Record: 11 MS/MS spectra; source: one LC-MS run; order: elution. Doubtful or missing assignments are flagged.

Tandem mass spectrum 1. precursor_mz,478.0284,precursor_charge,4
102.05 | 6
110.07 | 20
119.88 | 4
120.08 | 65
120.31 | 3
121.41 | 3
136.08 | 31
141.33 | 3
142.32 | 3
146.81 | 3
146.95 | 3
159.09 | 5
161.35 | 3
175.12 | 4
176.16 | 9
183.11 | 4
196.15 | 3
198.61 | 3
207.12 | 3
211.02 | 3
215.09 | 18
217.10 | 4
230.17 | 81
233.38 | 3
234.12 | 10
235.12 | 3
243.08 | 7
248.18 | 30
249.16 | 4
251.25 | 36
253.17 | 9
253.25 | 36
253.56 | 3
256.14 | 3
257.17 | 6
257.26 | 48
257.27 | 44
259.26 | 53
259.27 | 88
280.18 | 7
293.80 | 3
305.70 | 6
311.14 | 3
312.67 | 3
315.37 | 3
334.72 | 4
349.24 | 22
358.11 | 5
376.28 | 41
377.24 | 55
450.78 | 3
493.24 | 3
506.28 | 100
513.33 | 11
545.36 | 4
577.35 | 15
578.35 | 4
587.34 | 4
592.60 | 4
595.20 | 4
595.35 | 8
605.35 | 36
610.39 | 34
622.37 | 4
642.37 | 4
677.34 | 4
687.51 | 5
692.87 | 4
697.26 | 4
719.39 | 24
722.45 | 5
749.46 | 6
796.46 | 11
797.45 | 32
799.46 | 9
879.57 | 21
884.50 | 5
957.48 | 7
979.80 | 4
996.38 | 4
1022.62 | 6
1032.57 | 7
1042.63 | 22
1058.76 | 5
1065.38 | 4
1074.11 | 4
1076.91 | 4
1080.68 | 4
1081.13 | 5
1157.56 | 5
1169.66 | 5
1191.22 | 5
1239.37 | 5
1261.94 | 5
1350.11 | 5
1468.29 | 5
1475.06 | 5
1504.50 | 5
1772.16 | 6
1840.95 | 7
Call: [TMT6plex]-FEVNFYIRPHK[TMT6plex] selected as M+1 (confidence 99%)
Theoretical neutral mass: 1907.0823 Da
Bond coverage: 9 of 10
From protein: Uncharacterized protein (MGAL_10B022346, A0A8B6ETT5)
Location: 1060-1070
Neutral mass: 1908.084 Da (M+1 peak)
Fragment assignments: 506.28 is b2+, 230.17 is tag ion, 120.08 is F immonium, 377.24 is b1+, 376.28 is y1+, 605.35 is b3+, 610.39 is y3+, 136.08 is Y immonium, 719.39 is b4+, 349.24 is a1+, 1042.63 is y6+, 879.57 is y5+, 110.07 is H immonium, 577.35 is a3+, 513.33 is y2+, 595.35 is y7++, 102.05 is E immonium, 257.17 is y2++, 305.70 is y3++, 749.46 is y4-NH3+, 587.34 is b3-H2O+

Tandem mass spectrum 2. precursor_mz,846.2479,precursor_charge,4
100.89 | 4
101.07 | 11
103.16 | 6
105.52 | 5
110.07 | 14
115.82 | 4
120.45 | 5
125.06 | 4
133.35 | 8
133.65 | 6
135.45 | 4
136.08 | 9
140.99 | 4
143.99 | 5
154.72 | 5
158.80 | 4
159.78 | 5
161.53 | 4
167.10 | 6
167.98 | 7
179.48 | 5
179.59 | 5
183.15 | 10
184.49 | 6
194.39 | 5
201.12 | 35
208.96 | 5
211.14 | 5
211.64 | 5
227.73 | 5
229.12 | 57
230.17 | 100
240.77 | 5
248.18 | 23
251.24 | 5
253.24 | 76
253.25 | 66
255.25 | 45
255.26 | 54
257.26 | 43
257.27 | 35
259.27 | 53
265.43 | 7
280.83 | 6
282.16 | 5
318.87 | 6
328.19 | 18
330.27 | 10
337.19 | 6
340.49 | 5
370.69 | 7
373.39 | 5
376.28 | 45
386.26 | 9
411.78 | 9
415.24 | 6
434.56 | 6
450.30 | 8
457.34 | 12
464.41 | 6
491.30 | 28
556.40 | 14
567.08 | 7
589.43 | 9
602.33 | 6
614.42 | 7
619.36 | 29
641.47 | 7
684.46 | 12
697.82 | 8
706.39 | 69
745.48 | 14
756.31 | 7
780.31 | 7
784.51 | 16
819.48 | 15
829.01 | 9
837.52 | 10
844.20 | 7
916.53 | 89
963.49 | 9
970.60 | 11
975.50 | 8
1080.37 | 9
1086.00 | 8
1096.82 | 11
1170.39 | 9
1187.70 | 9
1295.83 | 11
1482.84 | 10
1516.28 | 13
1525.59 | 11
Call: VEVVK[TMT6plex]QGVSISVK[TMT6plex]VNGQQQPLSQDK[TMT6plex] (confidence 90%)
Theoretical neutral mass: 3380.9600 Da
Precursor error: +0.7 ppm
Bond coverage: 9 of 24
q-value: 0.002
From protein: Vitellogenin (MGAL_10B083961, A0A8B6F3S5)
Location: 2318-2342
Neutral mass: 3380.962 Da
Fragment assignments: 230.17 is tag ion, 916.53 is y6+, 706.39 is y4+, 229.12 is b2+, 376.28 is y1+, 201.12 is a2+, 619.36 is y3+, 491.30 is y2+, 328.19 is b3+, 784.51 is b5+, 819.48 is y5+, 556.40 is int. VVK[TMT6plex], 684.46 is int. VVK[TMT6plex]Q, 101.07 is Q immonium, 602.33 is y3-NH3+

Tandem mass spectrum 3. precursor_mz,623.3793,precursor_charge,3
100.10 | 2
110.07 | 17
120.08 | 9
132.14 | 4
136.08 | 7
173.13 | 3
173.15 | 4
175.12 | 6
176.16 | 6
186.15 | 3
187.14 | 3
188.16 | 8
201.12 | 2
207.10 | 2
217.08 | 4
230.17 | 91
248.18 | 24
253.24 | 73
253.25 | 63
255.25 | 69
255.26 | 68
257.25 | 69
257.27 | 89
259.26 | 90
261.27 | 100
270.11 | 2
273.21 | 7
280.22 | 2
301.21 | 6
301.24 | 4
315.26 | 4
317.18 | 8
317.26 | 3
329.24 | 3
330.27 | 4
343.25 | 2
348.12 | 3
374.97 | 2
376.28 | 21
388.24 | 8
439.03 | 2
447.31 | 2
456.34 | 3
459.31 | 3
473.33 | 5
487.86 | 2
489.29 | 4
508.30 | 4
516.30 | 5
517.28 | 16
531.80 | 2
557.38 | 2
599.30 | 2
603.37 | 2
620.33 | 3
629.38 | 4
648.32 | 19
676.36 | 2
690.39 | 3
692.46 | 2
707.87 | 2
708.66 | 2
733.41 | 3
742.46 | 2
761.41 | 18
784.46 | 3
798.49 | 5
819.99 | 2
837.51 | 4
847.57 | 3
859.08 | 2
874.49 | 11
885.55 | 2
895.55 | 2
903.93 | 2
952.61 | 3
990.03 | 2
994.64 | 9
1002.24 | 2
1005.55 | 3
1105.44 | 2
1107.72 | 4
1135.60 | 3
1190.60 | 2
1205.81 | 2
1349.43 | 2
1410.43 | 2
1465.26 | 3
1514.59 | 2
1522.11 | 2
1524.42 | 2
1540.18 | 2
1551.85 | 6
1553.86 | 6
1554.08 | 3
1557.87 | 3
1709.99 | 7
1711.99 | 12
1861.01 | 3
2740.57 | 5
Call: [TMT6plex]-ASEMLLFNK[TMT6plex]K[TMT6plex] (confidence 90%)
Theoretical neutral mass: 1867.1210 Da
Precursor error: -2.6 ppm
Bond coverage: 9 of 9
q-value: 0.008
From protein: Uncharacterized protein (MGAL_10B040977, A0A8B6FPG3)
Location: 12-21
Neutral mass: 1867.116 Da
Fragment assignments: 230.17 is tag ion, 376.28 is y1+, 648.32 is b4+, 761.41 is b5+, 517.28 is b3+, 874.49 is b6+, 120.08 is F immonium, 994.64 is y4+, 388.24 is b2+, 273.21 is a1+, 301.21 is b1+, 1107.72 is y5+, 489.29 is a3+, 847.57 is y3+, 620.33 is a4+, 733.41 is a5+, 784.46 is y9++, 1135.60 is b8+

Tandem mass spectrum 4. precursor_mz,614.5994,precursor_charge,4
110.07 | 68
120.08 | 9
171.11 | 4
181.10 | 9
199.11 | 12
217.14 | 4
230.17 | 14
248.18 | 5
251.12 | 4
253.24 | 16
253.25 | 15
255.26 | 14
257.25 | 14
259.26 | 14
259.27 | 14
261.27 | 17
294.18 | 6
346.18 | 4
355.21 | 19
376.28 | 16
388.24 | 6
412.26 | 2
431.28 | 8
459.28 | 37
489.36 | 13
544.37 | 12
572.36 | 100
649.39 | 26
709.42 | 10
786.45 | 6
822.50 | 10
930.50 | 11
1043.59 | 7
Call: [TMT6plex]-GTALHLMFPTILGSHC[Carbamidomethyl]LK[TMT6plex] selected as M+1 (confidence 99%)
Theoretical neutral mass: 2453.3693 Da
Bond coverage: 11 of 17
From protein: Outer membrane protein insertion porin family (MGAL_10B019487, A0A8B6BL78)
Location: 65-82
Neutral mass: 2454.368 Da (M+1 peak)
Fragment assignments: 572.36 is b4+, 110.07 is H immonium, 459.28 is b3+, 649.39 is y3+, 355.21 is b5++, 376.28 is y1+, 230.17 is tag ion, 489.36 is y2+, 544.37 is a4+, 199.11 is int. PT, 930.50 is y6+, 709.42 is b5+, 822.50 is b6+, 120.08 is F immonium, 181.10 is int. PT-H2O, 431.28 is a3+, 1043.59 is y7+, 786.45 is y4+, 388.24 is b2+, 171.11 is int. LG, 346.18 is int. FPT

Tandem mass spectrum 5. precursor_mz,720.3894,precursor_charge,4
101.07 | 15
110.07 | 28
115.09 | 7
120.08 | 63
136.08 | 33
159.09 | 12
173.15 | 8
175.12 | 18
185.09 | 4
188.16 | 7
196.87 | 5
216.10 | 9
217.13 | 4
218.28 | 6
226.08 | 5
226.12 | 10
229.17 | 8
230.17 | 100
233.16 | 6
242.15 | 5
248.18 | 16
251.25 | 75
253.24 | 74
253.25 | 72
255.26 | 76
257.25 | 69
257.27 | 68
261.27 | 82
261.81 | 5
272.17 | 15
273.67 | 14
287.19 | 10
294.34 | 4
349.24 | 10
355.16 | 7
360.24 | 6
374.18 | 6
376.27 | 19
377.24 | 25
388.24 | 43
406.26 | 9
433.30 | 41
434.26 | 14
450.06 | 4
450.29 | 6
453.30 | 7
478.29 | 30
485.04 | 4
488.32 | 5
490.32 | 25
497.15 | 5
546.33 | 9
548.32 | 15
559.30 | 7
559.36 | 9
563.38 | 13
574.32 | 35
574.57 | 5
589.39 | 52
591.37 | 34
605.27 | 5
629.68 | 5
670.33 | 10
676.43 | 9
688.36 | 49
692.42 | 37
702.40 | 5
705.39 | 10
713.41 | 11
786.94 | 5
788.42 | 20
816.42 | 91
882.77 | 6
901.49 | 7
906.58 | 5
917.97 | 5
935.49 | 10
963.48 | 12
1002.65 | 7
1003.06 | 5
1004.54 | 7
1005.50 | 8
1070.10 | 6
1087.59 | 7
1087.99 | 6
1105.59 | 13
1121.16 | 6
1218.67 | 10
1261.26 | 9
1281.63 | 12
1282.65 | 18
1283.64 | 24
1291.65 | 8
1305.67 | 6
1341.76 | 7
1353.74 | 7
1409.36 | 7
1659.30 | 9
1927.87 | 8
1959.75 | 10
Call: [TMT6plex]-GTWNQFLSGAYLQYDK[TMT6plex]N[Deamidated]GK[TMT6plex] (confidence 90%)
Theoretical neutral mass: 2877.5270 Da
Precursor error: +0.5 ppm
Bond coverage: 11 of 18
Neutral mass: 2877.528 Da
Fragment assignments: 230.17 is tag ion, 816.42 is b5+, 120.08 is F immonium, 688.36 is b4+, 388.24 is b2+, 433.30 is y2+, 574.32 is b3+, 136.08 is Y immonium, 788.42 is a5+, 376.27 is y1+, 548.32 is y3+, 101.07 is Q immonium, 963.48 is b6+, 159.09 is W immonium, 287.19 is b1+, 935.49 is a6+, 546.33 is a3+, 216.10 is int. SGA, 1291.65 is b10+, 1087.59 is y15-NH3++, 453.30 is y4++, 360.24 is a2+

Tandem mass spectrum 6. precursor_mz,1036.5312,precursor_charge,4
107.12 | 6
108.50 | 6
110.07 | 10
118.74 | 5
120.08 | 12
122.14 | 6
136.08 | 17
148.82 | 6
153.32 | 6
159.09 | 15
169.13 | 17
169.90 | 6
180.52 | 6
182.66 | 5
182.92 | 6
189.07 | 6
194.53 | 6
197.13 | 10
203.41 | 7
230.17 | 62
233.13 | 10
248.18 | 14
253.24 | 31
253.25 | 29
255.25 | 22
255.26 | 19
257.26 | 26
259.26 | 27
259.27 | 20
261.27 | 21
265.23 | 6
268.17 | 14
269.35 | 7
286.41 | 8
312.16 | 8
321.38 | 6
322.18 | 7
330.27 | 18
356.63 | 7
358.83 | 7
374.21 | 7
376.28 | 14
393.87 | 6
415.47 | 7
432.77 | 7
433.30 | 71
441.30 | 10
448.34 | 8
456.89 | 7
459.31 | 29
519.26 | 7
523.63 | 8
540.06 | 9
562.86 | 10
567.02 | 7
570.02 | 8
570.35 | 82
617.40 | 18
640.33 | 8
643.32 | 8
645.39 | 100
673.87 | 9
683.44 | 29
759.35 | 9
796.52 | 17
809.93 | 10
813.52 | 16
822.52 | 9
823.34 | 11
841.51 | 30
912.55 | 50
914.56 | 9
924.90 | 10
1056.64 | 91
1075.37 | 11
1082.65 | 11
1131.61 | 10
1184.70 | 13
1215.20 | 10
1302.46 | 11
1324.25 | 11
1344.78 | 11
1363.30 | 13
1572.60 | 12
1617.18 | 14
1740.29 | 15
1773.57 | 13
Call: K[TMT6plex]TWPVALGTGFGLGMGYSNC[Carbamidomethyl]QNDFQQPYLLHGK[TMT6plex] (confidence 85%)
Theoretical neutral mass: 4142.0912 Da
Precursor error: +1.1 ppm
Bond coverage: 12 of 32
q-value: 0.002
Neutral mass: 4142.096 Da
Fragment assignments: 645.39 is b3+, 1056.64 is y7+, 570.35 is y3+, 433.30 is y2+, 230.17 is tag ion, 912.55 is b6+, 841.51 is b5+, 459.31 is b2+, 683.44 is y4+, 617.40 is a3+, 330.27 is a1+, 169.13 is int. PV-CO, 136.08 is Y immonium, 796.52 is y5+, 813.52 is a5+, 159.09 is W immonium, 376.28 is y1+, 268.17 is int. PVA, 1184.70 is y8+, 120.08 is F immonium, 1082.65 is b8+, 441.30 is b2-H2O+, 197.13 is int. PV, 110.07 is H immonium, 374.21 is int. PYL, 189.07 is int. GM

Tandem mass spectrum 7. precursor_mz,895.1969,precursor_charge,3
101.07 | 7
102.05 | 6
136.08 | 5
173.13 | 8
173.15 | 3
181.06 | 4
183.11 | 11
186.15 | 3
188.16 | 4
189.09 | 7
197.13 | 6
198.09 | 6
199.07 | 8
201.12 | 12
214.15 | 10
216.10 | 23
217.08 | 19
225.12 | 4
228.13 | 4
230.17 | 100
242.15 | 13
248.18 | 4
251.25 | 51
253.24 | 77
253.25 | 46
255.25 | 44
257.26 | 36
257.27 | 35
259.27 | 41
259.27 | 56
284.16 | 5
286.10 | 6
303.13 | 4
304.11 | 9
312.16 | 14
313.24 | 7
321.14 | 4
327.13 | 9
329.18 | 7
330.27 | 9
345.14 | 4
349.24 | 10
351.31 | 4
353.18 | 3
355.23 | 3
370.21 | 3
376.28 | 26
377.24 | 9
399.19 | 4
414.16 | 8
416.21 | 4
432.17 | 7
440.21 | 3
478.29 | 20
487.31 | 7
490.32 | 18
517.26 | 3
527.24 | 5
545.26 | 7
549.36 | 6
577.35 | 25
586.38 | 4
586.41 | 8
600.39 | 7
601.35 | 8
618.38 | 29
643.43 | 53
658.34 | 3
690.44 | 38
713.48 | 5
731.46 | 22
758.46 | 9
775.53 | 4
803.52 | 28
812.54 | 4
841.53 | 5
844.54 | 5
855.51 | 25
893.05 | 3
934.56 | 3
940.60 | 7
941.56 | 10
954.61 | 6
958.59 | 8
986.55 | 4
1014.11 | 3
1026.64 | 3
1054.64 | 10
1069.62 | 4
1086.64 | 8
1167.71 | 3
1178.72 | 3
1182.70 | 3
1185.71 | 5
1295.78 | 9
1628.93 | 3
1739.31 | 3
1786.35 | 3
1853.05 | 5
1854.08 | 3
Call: ISESQIQLLEK[TMT6plex]VQNLIQNK[TMT6plex] (confidence 99%)
Theoretical neutral mass: 2682.5686 Da
Precursor error: +0.1 ppm
Bond coverage: 12 of 18
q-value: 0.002
From protein: Vitellogenin (MGAL_10B083961, A0A8B6F3S5)
Location: 1705-1723
Neutral mass: 2682.569 Da
Fragment assignments: 230.17 is tag ion, 618.38 is y3+, 376.28 is y1+, 731.46 is y4+, 490.32 is y2+, 312.16 is b3-H2O+, 201.12 is b2+, 183.11 is b2-H2O+, 941.56 is y6-NH3+, 173.13 is a2+, 958.59 is y6+, 601.35 is y3-NH3+, 1086.64 is y7+, 545.26 is b5+, 101.07 is Q immonium, 102.05 is E immonium, 527.24 is b5-H2O+, 844.54 is y5+, 1185.71 is y8+, 1069.62 is y7-NH3+, 399.19 is b4-H2O+, 658.34 is b6+, 893.05 is y11++, 517.26 is a5+

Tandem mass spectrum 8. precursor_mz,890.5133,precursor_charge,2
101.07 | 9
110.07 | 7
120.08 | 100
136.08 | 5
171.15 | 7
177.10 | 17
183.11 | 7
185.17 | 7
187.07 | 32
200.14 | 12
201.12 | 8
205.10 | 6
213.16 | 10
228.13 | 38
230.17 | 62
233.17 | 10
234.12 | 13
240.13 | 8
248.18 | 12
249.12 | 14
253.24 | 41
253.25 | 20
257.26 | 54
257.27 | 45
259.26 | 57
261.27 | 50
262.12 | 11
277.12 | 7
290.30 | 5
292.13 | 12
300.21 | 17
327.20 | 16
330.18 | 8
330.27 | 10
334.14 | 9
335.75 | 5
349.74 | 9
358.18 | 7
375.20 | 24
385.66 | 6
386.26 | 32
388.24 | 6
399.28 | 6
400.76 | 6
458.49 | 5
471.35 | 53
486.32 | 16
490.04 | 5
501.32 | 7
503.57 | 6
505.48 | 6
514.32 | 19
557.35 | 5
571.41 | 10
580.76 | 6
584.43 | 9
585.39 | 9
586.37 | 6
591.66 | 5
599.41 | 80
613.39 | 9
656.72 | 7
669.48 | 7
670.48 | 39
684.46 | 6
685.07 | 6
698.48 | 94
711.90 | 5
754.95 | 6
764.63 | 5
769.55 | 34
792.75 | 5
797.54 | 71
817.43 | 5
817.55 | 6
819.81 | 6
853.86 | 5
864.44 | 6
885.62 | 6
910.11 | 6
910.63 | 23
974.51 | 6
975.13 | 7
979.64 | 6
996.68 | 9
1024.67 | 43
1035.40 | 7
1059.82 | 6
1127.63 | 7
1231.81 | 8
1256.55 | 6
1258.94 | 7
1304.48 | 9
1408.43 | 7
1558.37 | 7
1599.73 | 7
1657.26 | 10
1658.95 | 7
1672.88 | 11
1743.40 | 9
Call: LK[TMT6plex]QVVLNFLSGFEG (confidence 99%)
Theoretical neutral mass: 1779.0134 Da
Precursor error: -0.7 ppm
Bond coverage: 7 of 13
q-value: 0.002
From protein: ATP synthase subunit alpha (MGAL_10B056553, A0A8B6CRC1)
Location: 538-551
Neutral mass: 1779.012 Da
Fragment assignments: 120.08 is F immonium, 698.48 is b4+, 599.41 is b3+, 797.54 is b5+, 230.17 is tag ion, 471.35 is b2+, 1024.67 is b7+, 670.48 is a4+, 769.55 is a5+, 187.07 is y2-H2O+, 375.20 is int. LNF, 910.63 is b6+, 327.20 is int. QVV, 292.13 is int. SGF, 571.41 is a3+, 334.14 is y3-H2O+, 996.68 is a7+, 585.39 is int. K[TMT6plex]QV, 101.07 is Q immonium, 586.37 is b8++, 684.46 is int. K[TMT6plex]QVV

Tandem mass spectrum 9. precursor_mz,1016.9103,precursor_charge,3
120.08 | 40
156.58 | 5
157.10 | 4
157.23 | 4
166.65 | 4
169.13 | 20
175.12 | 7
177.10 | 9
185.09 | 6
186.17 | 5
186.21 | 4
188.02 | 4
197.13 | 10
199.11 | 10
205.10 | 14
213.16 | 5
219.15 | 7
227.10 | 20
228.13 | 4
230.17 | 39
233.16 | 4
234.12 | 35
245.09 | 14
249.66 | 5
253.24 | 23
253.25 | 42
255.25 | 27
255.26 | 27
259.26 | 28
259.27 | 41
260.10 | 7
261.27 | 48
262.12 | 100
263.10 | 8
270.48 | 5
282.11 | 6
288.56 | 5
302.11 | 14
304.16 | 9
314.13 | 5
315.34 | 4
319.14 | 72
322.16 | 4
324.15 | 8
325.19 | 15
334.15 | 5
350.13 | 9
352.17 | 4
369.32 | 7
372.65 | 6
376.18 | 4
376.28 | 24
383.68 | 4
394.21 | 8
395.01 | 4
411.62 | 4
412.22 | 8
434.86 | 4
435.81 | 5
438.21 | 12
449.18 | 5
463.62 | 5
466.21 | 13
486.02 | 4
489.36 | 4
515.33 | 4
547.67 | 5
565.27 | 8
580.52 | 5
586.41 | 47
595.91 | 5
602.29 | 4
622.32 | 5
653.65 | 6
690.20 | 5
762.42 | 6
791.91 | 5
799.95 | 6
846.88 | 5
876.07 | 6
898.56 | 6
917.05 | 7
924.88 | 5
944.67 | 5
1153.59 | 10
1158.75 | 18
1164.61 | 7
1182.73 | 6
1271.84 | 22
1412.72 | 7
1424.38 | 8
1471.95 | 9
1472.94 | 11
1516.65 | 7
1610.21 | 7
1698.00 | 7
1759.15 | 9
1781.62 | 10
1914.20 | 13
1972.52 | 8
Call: NFGFVIFDSPEPVQSILSQK[TMT6plex]PIK[TMT6plex] (confidence 99%)
Theoretical neutral mass: 3047.7101 Da
Precursor error: -0.4 ppm
Bond coverage: 11 of 22
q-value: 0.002
From protein: Uncharacterized protein (MGAL_10B020945, A0A8B6FME8)
Location: 389-411
Neutral mass: 3047.709 Da
Fragment assignments: 262.12 is b2+, 319.14 is b3+, 586.41 is y3+, 120.08 is F immonium, 230.17 is tag ion, 234.12 is a2+, 376.28 is y1+, 1271.84 is y7+, 1158.75 is y6+, 325.19 is int. PVQ, 302.11 is b3-NH3+, 245.09 is b2-NH3+, 466.21 is b4+, 438.21 is a4+, 1472.94 is y9+ 13C, 350.13 is int. FDS, 304.16 is int. GFV, 1471.95 is y9+, 412.22 is int. PVQS, 324.15 is int. PEP, 565.27 is b5+, 898.56 is y12++, 314.13 is int. SPE, 449.18 is b4-NH3+, 352.17 is int. FGF, 489.36 is y2+, 376.18 is int. IFD

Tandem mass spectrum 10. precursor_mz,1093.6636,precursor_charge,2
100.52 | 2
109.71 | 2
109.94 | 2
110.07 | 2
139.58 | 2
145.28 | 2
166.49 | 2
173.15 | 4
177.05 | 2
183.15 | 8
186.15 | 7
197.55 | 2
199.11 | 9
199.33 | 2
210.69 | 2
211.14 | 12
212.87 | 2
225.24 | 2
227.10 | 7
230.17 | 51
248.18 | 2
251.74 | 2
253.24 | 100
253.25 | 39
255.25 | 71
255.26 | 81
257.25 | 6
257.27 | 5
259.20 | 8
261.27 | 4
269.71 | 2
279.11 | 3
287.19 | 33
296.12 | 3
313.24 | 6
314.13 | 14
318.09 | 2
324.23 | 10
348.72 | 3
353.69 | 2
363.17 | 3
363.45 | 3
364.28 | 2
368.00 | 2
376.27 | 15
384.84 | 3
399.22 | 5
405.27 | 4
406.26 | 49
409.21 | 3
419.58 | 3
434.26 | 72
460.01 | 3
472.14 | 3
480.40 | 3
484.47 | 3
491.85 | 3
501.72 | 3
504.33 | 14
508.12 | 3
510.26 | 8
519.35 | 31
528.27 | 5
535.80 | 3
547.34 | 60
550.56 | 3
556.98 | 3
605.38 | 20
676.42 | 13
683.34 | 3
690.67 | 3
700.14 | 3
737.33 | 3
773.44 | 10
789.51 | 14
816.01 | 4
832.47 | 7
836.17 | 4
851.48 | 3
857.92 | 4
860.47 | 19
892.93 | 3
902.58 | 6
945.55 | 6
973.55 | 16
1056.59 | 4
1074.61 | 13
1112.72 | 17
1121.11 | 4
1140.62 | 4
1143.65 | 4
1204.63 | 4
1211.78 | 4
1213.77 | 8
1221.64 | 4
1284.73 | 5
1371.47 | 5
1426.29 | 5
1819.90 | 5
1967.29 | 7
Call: [TMT6plex]-GFLPESLTPLLLATQK[TMT6plex] (confidence 75%)
Neutral mass: 2185.313 Da
Fragment assignments: 434.26 is b2+, 547.34 is b3+, 230.17 is tag ion, 406.26 is a2+, 287.19 is b1+, 519.35 is a3+, 605.38 is y3+, 860.47 is b6+, 1112.72 is y8+, 973.55 is b7+, 376.27 is y1+, 504.33 is y2+, 789.51 is y5+, 314.13 is int. PES, 676.42 is y4+, 1074.61 is b8+, 211.14 is int. LP, 773.44 is b5+, 324.23 is int. PLL, 199.11 is int. TP, 259.20 is a1+, 1213.77 is y9+, 183.15 is int. LP-CO, 227.10 is int. PE, 832.47 is a6+, 902.58 is y6+, 528.27 is int. PESLT, 1284.73 is b10+, 399.22 is int. SLTP, 1056.59 is b8-H2O+, 296.12 is int. PES-H2O

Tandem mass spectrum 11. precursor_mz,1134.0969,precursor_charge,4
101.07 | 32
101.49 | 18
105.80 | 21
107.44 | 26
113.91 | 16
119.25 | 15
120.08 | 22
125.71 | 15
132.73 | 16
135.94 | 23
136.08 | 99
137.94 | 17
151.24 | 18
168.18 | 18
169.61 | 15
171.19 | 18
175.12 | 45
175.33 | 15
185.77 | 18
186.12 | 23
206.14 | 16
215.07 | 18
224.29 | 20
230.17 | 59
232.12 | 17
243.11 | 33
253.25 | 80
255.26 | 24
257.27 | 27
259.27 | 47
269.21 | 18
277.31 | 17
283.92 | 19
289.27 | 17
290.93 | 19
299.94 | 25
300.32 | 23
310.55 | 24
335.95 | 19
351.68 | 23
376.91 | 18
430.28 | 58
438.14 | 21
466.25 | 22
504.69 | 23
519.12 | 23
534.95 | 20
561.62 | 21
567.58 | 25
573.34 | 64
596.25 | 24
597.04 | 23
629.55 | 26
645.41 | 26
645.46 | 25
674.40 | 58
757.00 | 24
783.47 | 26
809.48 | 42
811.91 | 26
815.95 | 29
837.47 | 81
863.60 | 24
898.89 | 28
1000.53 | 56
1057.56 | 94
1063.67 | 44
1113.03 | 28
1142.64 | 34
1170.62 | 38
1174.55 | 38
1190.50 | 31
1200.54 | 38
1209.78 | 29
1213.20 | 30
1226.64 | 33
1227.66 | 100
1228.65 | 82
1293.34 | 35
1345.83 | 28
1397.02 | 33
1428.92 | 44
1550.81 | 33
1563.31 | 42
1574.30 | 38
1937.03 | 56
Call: [TMT6plex]-ISPFYYGLGIQNVYDN[Deamidated]GTIFEPAILDIK[TMT6plex]DEDLRER (confidence 65%); or [TMT6plex]-ISPFYYGLGIQN[Deamidated]VYDNGTIFEPAILDIK[TMT6plex]DEDLRER (confidence 15%)
Neutral mass: 4532.358 Da
Fragment assignments (first sequence): 1227.66 is b9+, 136.08 is Y immonium, 1057.56 is b7+, 837.47 is b5+, 573.34 is y4+, 230.17 is tag ion, 674.40 is b4+, 430.28 is b2+, 1000.53 is b6+, 175.12 is y1+, 809.48 is a5+, 1170.62 is b8+, 1142.64 is y17-NH3++, 101.07 is Q immonium, 815.95 is y11++, 120.08 is F immonium

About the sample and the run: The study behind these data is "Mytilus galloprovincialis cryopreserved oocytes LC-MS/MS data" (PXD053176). The sample derives from Mytilus galloprovincialis. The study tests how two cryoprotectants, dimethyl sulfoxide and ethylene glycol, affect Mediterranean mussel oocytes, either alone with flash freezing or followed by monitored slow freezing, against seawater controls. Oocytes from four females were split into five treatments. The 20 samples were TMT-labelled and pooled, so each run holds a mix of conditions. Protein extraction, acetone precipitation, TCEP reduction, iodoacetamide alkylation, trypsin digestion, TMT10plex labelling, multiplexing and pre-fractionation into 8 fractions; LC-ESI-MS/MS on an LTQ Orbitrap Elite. Sample conditions: material: oocytes; multiplexed conditions: seawater control, DMSO 1.5 M, ethylene glycol 1.5 M, each cryoprotectant with flash freezing or monitored slow freezing; fraction: 8. The digest was prepared with trypsin. Analysis was carried out on LTQ Orbitrap Elite.